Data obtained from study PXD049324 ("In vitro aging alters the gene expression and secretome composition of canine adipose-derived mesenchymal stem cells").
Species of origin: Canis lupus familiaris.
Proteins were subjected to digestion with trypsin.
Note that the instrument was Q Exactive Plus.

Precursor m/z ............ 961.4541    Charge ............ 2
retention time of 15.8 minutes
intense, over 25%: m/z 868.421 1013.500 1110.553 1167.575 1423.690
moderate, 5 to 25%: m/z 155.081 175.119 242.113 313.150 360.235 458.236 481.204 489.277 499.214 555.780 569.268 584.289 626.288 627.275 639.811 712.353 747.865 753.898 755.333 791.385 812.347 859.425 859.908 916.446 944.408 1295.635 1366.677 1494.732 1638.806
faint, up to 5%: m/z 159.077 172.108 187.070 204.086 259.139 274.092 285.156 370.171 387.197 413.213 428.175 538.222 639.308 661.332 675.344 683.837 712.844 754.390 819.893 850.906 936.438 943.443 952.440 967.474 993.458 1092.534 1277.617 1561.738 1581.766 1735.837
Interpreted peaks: 175.119 y1 +R, 360.235 y3 +GK, 489.277 y4 +E, 675.344 y6 +GE, 859.425 y8 +PS, 916.446 y9 +G, 1013.500 y10 +P, 1110.553 y11 +P, 555.780 y11++, 1167.575 y12 +G, 584.289 y12++, 1295.635 y13 +Q, 1366.677 y14 +A, 683.837 y14++, 1423.690 y15 +G, 712.353 y15++, 1494.732 y16 +A, 747.865 y16++, 1581.766 y17 +S, 791.385 y17++, 819.893 y18++ +G, 1735.837 y19 +P, 868.421 y19++, 187.070 b2 +GE, 428.175 b5 +PGS, 499.214 b6 +A, 627.275 b8 +GA, 755.333 b9 +Q, 812.347 b10 +G, 1092.534 y11-H2O, 1277.617 y13-H2O, 639.308 y13-H2O++, 639.811 y13-NH3++, 859.908 y19-NH3++, 481.204 b6-H2O, 538.222 b7-H2O, 159.077 a2, 952.440 prec-H2O++, 155.081 int. PG, 242.113 int. PGS, 313.150 int. PGSA, 370.171 int. PGSAG
Peptide: GEPGSAGAQGPPGPSGEEGKR (very high, 99%)
Modified residues: none; Elemental formula: C78H124N26O31; Monoisotopic mass: 1920.8926 Da; Cleavages seen: 16 of 20; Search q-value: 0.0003; Protein's organism: Canis lupus; Neutral mass: 1920.894 Da